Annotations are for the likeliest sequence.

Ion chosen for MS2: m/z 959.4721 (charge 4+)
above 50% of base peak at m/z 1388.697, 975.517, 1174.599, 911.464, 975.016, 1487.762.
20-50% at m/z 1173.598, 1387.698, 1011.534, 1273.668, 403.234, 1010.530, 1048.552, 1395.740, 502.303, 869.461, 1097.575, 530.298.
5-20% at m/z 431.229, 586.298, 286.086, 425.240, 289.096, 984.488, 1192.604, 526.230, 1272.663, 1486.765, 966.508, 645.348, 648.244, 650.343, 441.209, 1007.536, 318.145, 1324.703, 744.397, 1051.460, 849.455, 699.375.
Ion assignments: none made
Interpretation: unidentified
Observed mass: 3833.859 Da

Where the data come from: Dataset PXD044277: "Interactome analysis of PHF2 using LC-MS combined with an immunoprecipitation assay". Derived from Homo sapiens. For digestion, trypsin was used. The fragmentation method was HCD, and the measurements were made on Q Exactive.